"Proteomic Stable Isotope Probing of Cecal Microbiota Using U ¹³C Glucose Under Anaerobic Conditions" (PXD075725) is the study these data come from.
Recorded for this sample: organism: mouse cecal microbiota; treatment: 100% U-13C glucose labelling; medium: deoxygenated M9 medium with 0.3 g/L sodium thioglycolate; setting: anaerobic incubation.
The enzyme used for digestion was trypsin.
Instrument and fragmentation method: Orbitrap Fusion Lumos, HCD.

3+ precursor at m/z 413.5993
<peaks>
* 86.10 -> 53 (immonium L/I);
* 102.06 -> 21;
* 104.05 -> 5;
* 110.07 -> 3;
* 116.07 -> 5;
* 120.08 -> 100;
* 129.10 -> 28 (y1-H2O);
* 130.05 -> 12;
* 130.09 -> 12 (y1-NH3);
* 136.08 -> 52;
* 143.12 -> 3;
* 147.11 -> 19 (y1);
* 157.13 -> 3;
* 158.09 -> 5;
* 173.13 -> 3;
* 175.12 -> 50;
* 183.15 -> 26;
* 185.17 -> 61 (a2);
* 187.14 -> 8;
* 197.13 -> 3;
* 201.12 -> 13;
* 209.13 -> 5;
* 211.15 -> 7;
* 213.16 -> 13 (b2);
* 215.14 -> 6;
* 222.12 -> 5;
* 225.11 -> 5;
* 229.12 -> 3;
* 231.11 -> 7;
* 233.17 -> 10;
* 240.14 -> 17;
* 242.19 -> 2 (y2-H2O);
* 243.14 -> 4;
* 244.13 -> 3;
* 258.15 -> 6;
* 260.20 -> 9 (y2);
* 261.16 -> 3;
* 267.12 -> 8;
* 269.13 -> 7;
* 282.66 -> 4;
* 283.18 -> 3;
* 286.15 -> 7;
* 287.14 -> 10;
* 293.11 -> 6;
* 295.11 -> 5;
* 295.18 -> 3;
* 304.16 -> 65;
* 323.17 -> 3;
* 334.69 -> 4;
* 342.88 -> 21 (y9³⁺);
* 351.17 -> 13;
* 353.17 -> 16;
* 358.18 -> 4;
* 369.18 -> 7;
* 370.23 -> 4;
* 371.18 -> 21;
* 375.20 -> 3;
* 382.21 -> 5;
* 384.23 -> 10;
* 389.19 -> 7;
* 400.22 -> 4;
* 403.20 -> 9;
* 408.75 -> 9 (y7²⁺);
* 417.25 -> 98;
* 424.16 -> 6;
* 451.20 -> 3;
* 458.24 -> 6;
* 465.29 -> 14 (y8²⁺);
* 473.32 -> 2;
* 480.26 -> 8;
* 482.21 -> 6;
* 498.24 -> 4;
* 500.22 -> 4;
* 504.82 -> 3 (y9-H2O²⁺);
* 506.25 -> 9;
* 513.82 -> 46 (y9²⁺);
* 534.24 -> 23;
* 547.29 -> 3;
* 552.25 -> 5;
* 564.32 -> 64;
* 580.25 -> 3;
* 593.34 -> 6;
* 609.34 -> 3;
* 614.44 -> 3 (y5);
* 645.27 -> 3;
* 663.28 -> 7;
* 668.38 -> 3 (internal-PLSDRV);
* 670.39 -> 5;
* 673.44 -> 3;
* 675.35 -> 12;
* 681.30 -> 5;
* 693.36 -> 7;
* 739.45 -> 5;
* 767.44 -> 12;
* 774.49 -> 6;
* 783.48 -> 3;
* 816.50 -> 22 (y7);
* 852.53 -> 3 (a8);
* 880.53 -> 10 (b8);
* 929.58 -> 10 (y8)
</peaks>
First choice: LVPLSDRVVLK (near certain)
Mods: none; Calculated monoisotopic mass: 1237.7758 Da; Precursor mass error: +0.2 ppm; Intensity explained: 27%; Cleavages seen: 7 of 10; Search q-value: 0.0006; Stretches of unproven order: L1-V2, S5-D6, R7-V8